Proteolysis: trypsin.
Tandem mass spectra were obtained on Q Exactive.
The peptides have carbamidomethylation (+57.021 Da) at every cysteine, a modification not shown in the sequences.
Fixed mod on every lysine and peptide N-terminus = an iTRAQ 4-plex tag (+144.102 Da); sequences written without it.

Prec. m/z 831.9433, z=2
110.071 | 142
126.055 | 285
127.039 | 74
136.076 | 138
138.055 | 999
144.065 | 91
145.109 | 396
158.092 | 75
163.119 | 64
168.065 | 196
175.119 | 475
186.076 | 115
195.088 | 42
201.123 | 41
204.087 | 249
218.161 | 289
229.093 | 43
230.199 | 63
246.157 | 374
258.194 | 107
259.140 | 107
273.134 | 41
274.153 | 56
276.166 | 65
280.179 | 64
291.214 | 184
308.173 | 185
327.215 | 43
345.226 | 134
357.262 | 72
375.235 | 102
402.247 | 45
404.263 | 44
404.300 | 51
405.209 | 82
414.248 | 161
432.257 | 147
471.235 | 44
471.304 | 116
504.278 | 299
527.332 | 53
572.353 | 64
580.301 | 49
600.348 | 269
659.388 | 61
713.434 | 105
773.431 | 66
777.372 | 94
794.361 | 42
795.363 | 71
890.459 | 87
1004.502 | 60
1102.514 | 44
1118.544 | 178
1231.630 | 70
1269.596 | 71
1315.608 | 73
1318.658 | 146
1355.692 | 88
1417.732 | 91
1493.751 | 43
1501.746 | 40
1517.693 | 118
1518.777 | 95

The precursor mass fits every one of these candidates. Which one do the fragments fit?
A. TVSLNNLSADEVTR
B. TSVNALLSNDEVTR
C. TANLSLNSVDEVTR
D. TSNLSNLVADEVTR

A
Matched b and y fragment ions: 16 for A, 8 for B, 6 for C and 6 for D.

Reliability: high, 99%
Peak identities: 145.109 [tag ion] | 158.092 [y1-NH3] | 175.119 [y1] | 218.161 [a1] | 246.157 [b1] | 259.140 [y2-NH3] | 276.166 [y2] | 327.215 [b2-H2O] | 345.226 [b2] | 375.235 [y3] | 404.263 [a3] | 414.248 [b3-H2O] | 432.257 [b3] | 504.278 [y4] | 527.332 [b4-H2O] | 659.388 [b5] | 773.431 [b6] | 777.372 [y7] | 890.459 [y8] | 1004.502 [y9] | 1118.544 [y10] | 1231.630 [y11] | 1318.658 [y12] | 1417.732 [y13]